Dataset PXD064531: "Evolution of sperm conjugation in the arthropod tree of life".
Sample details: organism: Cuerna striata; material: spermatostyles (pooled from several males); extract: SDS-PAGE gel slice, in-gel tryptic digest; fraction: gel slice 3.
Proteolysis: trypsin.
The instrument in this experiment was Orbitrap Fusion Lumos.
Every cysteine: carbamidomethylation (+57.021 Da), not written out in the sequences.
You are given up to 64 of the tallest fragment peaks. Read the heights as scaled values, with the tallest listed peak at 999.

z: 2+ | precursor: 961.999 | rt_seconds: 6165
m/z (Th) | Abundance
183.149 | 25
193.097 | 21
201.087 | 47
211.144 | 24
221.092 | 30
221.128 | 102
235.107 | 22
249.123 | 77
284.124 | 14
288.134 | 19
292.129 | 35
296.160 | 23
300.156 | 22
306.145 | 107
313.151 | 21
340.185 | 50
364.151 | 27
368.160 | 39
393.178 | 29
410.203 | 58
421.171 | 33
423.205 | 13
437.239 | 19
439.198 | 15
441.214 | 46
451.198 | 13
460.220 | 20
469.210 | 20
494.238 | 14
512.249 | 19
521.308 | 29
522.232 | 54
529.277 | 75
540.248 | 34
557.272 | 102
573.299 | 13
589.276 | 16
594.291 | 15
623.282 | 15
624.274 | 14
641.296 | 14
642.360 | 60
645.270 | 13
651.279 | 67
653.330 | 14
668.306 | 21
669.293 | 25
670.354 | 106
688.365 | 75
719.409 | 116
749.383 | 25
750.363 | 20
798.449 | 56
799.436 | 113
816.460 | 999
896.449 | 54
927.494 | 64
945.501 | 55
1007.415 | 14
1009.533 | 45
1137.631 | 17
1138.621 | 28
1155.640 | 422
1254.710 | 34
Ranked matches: {"TFGYAEVPLEPPTNFLK": "99%"}
Modifications: none; Theoretical neutral mass: 1921.9826 Da; Share of listed intensity explained: 86%; Backbone bonds with an ion: 10 of 16; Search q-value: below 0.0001; Precursor neutral mass: 1921.983 Da
Matched peaks: 183.149 (internal-PL-CO) | 193.097 (internal-GY-CO) | 201.087 (internal-AE) | 211.144 (internal-PL) | 221.092 (internal-GY) | 221.128 (a2) | 235.107 (internal-YA) | 249.123 (b2) | 288.134 (b3-H2O) | 292.129 (internal-GYA) | 296.160 (internal-PPT) | 300.156 (internal-AEV) | 306.145 (b3) | 313.151 (internal-PTN) | 340.185 (internal-PLE) | 364.151 (internal-YAE) | 368.160 (internal-FGY) | 410.203 (internal-PPTN) | 421.171 (internal-GYAE) | 437.239 (internal-PLEP) | 439.198 (internal-FGYA) | 441.214 (a4) | 451.198 (b4-H2O) | 460.220 (internal-PTNF) | 469.210 (b4) | 512.249 (a5) | 521.308 (y4) | 522.232 (b5-H2O) | 540.248 (b5) | 557.272 (internal-PPTNF) | 573.299 (internal-PTNFL) | 641.296 (a6) | 651.279 (b6-H2O) | 669.293 (b6) | 670.354 (internal-PPTNFL) | 719.409 (y6) | 798.449 (y7-H2O) | 799.436 (y7-NH3) | 816.460 (y7) | 927.494 (y8-H2O) | 945.501 (y8) | 1137.631 (y10-H2O) | 1138.621 (y10-NH3) | 1155.640 (y10) | 1254.710 (y11)